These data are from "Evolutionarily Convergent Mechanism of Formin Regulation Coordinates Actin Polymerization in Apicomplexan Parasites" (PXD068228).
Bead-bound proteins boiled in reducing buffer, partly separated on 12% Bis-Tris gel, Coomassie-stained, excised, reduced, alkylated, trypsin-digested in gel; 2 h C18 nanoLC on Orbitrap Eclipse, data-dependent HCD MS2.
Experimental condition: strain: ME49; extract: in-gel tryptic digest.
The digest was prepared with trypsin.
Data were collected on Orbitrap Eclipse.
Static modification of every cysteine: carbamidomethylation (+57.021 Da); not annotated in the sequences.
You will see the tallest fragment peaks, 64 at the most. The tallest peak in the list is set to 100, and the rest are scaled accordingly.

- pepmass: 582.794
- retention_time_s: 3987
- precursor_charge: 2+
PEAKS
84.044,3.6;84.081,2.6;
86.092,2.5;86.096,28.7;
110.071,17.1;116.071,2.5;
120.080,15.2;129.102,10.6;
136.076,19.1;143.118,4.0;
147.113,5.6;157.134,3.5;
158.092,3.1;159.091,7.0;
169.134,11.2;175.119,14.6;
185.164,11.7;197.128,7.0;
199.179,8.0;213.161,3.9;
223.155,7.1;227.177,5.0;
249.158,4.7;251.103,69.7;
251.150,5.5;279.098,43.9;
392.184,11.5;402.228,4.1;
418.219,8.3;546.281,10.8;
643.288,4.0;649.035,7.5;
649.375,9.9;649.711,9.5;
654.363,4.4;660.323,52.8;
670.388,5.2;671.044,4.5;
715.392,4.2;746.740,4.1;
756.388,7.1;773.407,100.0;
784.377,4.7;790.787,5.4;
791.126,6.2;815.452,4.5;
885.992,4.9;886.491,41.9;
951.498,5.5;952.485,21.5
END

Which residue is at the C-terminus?
Arginine, i.e. R.

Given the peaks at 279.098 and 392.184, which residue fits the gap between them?
Difference 113.086, in line with leucine or isoleucine (L/I) (residue mass 113.084).

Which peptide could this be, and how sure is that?
#1 DYILNQGWR (almost certain)

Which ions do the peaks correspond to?
773.407: y_6; 251.103: a_2; 660.323: y_5; 279.098: b_2; 886.491: y_7; 86.096: imm L/I; 136.076: imm Y; 175.119: y_1; 392.184: b_3; 546.281: y_4; 418.219: y_3; 199.179: int(IL-28); 159.091: imm W; 227.177: int(IL); 84.044: imm Q-17; 158.092: y_1-17

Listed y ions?
y1, y3, y4, y5, y6 and y7.